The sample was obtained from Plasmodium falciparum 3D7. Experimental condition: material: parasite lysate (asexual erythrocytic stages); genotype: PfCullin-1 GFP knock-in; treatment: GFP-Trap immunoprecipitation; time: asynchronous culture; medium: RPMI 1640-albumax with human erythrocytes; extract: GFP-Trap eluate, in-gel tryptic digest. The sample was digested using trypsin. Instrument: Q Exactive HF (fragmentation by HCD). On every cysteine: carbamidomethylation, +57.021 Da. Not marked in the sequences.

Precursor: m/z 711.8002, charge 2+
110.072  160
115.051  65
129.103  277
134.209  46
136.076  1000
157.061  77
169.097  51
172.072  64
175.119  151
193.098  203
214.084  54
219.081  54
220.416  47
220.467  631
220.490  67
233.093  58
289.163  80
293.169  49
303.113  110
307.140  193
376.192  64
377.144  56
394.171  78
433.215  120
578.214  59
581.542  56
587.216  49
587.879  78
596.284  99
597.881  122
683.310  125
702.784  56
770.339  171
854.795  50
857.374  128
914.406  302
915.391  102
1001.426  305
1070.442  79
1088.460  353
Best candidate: GGGYSSGSSSYGSGGR
Confidence: near certain, 99%
Modifications: none | Monoisotopic mass: 1421.5807 Da | Precursor error: +3.6 ppm | Bonds covered: 13 of 15 | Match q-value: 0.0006 | Organism: Homo sapiens | Precursor neutral mass: 1421.586 Da | Specificity: one end was not made by the enzyme
Peaks accounted for:
| m/z | ion |
|---|---|
| 115.05 | b2 |
| 136.08 | imm. Y |
| 172.07 | b3 |
| 175.12 | y1 |
| 289.16 | y3 |
| 376.19 | y4 |
| 433.22 | y5 |
| 596.28 | y6 |
| 683.31 | y7 |
| 702.78 | precursor-H2O++ |
| 770.34 | y8 |
| 857.37 | y9 |
| 914.41 | y10 |
| 1001.43 | y11 |
| 1070.44 | y12-H2O |
| 1088.46 | y12 |